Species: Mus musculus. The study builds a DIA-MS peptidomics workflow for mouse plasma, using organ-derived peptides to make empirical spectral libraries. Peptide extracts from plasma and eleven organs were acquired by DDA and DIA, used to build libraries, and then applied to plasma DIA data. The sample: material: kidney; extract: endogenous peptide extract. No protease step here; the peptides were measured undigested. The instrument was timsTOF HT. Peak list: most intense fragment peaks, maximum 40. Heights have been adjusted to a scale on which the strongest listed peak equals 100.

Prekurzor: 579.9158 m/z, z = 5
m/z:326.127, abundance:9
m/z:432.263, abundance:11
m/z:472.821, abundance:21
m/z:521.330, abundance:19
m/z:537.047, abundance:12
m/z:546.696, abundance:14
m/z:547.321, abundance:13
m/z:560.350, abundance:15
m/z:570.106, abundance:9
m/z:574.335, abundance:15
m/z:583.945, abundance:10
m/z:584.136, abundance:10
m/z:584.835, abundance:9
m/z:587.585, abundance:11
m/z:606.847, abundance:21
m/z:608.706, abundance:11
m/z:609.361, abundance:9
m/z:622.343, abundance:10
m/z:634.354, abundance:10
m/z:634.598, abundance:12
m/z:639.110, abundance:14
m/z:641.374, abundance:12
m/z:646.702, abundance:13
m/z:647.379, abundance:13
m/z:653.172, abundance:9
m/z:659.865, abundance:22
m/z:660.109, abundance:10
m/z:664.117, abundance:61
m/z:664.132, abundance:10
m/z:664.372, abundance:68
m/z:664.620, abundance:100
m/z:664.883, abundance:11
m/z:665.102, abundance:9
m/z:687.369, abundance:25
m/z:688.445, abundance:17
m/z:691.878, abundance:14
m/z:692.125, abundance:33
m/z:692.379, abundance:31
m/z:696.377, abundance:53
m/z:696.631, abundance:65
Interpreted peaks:
| m/z | ion |
|---|---|
| 432.263 | y3 |
| 560.350 | y4 |
| 688.445 | y5 |
| 472.821 | y7(2+) |
| 521.330 | y12(3+) |
| 646.702 | y15(3+) |
Match: [+42.0106]-AETEERSLDNFFAKRDKKKKKER (90%)
Precursor error: +2.2 ppm | Share of listed intensity explained: 11% | Bonds covered: 6 of 22 | Protein: Protein CDV3 (Cdv3, Q4VAA2) | Organism: Mus musculus | Neutral mass: 2894.543 Da | Order taken from the database: A1-L8, D9-F11, F12-D16, K21-R23